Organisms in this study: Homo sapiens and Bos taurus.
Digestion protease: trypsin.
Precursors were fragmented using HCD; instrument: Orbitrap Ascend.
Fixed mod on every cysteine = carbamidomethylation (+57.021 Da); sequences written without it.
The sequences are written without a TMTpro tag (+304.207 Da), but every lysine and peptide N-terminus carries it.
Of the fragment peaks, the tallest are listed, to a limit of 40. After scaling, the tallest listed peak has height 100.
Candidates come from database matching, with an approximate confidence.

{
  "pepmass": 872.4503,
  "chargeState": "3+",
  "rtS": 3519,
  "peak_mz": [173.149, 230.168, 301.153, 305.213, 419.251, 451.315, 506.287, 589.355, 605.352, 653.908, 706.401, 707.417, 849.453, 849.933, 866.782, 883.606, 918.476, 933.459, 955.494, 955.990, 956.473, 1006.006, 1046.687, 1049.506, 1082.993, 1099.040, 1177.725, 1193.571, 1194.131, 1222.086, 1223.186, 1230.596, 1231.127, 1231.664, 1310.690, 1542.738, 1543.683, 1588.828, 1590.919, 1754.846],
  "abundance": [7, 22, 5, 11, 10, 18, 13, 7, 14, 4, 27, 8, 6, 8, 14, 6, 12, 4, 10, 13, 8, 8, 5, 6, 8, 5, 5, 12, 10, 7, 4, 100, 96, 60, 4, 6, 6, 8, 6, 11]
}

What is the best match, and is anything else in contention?
#1 NSVTPDMMEEMYKK: 99%

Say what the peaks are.
706.401  b4
451.315  y1
605.352  b3
866.782  precursor-NH3^3
955.990  y10^2 iso1
506.287  b2
918.476  b6
305.213  intact tag
955.494  y10^2
419.251  b1
1006.006  y11^2
589.355  y4^2
849.453  y8^2
1049.506  b7
883.606  y2
1046.687  y3
1177.725  y4
1099.040  y13^2

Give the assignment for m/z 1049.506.
The peak at m/z 1049.506 is assigned to b7, which represents the first 7 residues (NSVTPDM), charge 1+.

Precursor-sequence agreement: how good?
Computed m/z 872.4615, giving -12.8 ppm error.

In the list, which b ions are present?
b1, b2, b3, b4, b6 and b7.

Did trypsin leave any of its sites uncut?
Uncut after K13; total 1.